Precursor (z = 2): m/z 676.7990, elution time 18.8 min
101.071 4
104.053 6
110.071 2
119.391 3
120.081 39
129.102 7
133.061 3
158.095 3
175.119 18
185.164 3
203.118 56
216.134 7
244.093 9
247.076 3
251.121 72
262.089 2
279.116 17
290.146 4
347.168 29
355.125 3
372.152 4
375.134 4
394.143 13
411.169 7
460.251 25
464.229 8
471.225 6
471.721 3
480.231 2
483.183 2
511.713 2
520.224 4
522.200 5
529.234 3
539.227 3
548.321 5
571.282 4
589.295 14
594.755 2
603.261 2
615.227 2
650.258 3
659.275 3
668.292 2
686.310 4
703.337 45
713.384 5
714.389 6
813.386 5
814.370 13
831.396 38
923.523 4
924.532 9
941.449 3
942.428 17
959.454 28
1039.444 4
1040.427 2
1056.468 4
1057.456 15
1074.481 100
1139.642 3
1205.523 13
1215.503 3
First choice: FMDQQNELGDR
Certainty: 0.99
Modified residues: none
Elemental formula: C55H85N17O21S
Calculated monoisotopic mass: 1351.5827 Da
Bonds covered: 10 of 10
Fragment ions: 101.071: Q immonium; 104.053: M immonium; 120.081: F immonium; 158.095: y1-17; 175.119: y1; 244.093: internal DQ; 247.076: internal MD; 251.121: a2; 279.116: b2; 290.146: y2; 347.168: y3; 372.152: internal DQQ; 375.134: internal MDQ; 394.143: b3; 460.251: y4; 471.225: y8-18^2; 471.721: y8-17^2; 480.231: y8^2; 522.200: b4; 529.234: y9-17^2; 571.282: y5-18; 589.295: y5; 594.755: y10-17^2; 603.261: y10^2; 650.258: b5; 668.292: precursor-17^2; 686.310: y6-17; 703.337: y6; 813.386: y7-18; 814.370: y7-17; 831.396: y7; 941.449: y8-18; 942.428: y8-17; 959.454: y8; 1056.468: y9-18; 1057.456: y9-17; 1074.481: y9; 1205.523: y10

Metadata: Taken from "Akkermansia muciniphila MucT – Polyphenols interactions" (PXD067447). Organism(s): Akkermansia muciniphila ATCC BAA-835. The sample: strain: MucT (ATCC BAA-835); material: cells; medium: basal medium; treatment: vehicle control; time: 12 h. Cleaved with trypsin. Precursors were fragmented using HCD; instrument: Orbitrap Exploris 480.